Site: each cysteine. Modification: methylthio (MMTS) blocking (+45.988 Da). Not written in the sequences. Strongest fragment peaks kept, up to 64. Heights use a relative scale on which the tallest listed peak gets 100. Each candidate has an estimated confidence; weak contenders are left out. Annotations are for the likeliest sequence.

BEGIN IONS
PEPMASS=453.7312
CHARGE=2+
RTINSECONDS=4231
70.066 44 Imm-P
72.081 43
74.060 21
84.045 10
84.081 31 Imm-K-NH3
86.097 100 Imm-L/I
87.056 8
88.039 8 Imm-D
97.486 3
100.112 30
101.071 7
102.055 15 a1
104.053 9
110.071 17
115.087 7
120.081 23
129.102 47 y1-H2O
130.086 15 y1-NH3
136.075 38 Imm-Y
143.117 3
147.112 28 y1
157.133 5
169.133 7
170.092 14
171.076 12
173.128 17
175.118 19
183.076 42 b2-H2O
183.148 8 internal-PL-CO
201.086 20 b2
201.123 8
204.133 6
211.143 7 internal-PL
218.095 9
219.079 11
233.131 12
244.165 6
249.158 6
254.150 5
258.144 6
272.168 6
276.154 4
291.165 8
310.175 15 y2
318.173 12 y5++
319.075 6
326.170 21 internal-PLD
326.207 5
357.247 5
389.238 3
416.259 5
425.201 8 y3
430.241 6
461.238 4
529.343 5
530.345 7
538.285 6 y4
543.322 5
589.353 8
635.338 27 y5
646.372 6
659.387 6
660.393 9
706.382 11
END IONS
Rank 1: (ac)-SAAPLDYK
Posterior probability: 99%
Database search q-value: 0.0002

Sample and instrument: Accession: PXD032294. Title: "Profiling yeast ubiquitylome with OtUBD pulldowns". The sample was obtained from Saccharomyces cerevisiae. Sample details: material: whole cell lysate, affinity pulldown eluate; medium: YPD; time: mid-exponential phase. The protease here was trypsin. Which instrument? Q Exactive.